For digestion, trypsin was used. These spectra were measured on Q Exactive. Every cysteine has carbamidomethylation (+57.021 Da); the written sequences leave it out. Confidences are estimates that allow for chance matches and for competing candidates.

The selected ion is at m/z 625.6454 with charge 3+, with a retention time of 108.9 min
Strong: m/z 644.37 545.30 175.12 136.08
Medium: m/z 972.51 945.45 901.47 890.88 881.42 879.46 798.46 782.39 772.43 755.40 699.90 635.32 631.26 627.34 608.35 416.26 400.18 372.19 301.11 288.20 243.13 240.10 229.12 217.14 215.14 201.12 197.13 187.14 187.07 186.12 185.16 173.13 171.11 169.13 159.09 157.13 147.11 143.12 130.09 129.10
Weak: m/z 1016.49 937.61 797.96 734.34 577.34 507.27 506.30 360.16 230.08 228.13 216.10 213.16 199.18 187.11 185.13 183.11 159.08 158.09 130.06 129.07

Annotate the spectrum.
175.12 [y1], 288.20 [y2], 416.26 [y3], 545.30 [y4], 644.37 [y5], 772.43 [y6], 901.47 [y7], 972.51 [y8], 187.07 [b2], 301.11 [b3], 400.18 [b4], 158.09 [y1-NH3], 755.40 [y6-NH3], 159.08 [a2], 372.19 [a4]

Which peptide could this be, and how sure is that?
ADNVLTGTMAEQVEQIR
How sure: 0.99
Competing matches: none in contention

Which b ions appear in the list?
b2, b3 and b4.

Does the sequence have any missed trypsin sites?
No missed cleavages.